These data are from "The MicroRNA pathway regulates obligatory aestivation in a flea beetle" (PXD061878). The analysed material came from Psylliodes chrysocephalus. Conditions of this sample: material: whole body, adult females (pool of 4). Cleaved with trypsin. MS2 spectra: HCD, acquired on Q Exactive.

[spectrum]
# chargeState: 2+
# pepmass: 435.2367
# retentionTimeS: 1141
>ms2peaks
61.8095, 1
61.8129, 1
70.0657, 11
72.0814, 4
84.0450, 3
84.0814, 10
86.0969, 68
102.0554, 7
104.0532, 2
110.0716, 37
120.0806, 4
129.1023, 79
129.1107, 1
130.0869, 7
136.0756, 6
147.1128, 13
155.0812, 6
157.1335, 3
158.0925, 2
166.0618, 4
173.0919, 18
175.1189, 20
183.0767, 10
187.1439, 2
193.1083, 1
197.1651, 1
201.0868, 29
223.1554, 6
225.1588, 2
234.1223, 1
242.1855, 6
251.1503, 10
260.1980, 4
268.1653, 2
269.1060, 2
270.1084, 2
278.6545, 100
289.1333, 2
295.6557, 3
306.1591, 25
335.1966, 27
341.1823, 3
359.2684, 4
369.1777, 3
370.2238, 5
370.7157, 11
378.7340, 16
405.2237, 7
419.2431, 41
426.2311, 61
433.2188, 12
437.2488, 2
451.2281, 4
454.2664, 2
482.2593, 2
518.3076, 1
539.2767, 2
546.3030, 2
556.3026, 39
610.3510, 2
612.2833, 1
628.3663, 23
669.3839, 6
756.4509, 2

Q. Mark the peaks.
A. {"175.12": "y1+", "306.16": "y2+", "419.24": "y3+", "556.30": "y4+", "278.65": "y4++", "669.38": "y5+", "335.20": "y5++", "370.72": "y6++", "201.09": "b2+", "451.23": "b4+", "158.09": "y1-NH3+", "289.13": "y2-NH3+", "539.28": "y4-NH3+", "183.08": "b2-H2O+", "433.22": "b4-H2O+", "546.30": "b5-H2O+", "102.06": "a1+", "173.09": "a2+", "426.23": "prec-H2O++", "223.16": "int(IH-CO)", "251.15": "int(IH)", "84.05": "imm E-H2O", "86.10": "imm L/I", "104.05": "imm M", "110.07": "imm H"}

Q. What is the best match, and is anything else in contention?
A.
1) EAIHIMR (0.99)

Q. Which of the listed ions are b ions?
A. b2 and b4.